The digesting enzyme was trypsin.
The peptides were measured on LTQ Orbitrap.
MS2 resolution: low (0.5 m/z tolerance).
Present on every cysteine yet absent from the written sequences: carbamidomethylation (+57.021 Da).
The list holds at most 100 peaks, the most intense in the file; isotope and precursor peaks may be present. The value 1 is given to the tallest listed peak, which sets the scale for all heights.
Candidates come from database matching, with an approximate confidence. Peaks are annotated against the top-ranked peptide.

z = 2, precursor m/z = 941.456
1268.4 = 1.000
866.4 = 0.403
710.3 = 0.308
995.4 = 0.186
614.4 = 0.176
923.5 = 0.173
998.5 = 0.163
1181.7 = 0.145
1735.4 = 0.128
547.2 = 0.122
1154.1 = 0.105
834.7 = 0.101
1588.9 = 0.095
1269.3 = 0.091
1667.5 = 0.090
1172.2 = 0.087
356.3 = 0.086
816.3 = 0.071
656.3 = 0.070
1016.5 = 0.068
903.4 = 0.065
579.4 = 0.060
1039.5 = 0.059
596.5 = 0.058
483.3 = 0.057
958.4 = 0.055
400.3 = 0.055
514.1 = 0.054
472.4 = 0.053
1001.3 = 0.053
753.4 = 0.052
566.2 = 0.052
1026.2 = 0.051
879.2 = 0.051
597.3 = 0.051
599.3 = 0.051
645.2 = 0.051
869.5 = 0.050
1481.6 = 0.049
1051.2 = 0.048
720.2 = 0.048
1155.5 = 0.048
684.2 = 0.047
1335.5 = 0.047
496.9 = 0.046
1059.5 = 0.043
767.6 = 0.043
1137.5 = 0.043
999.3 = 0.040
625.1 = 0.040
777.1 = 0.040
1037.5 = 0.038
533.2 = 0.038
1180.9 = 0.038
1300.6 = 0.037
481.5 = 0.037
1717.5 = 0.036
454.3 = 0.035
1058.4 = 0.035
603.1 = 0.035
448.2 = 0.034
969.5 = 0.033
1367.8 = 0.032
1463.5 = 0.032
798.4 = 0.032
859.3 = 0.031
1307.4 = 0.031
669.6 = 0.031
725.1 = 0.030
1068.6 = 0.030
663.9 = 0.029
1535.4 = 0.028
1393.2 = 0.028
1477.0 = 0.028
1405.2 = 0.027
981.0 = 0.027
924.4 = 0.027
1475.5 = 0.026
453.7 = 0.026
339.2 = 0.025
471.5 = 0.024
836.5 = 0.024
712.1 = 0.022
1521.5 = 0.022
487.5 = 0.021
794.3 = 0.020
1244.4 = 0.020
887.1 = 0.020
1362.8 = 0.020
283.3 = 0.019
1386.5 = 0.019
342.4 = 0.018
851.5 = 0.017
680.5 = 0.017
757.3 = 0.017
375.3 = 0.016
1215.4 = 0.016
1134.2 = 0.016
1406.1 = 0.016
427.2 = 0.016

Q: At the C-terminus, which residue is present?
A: Lysine, written K.

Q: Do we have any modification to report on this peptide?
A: None to report.

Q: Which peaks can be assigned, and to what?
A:
547.2	y5
710.3	y6
866.4	y8
995.4	y9
1181.7	y11
1268.4	y12
1481.6	y14
1667.5	y16
834.7	y16++
614.4	b6
816.3	b8
1016.5	b10
1172.2	b12
1335.5	b13
684.2	b7-NH3
998.5	b10-H2O
999.3	b10-NH3
1155.5	b12-NH3
1475.5	b15-H2O
1588.9	b16-H2O
1269.3	y12 13C

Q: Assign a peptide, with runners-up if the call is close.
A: {"TIDANVSDAEGVYSALEK": 0.99}

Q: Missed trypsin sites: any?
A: No site was missed.

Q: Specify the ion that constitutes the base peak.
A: At m/z 1268.4 the ion is y12, which denotes the last 12 residues (SDAEGVYSALEK), charge 1+.

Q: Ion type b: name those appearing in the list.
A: b6, b8, b10, b12 and b13.

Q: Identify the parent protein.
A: Putative transaldolase (P0482D04.14, Q8S1Y0), residues 456 to 473; it is shared, with other genes numbering 1.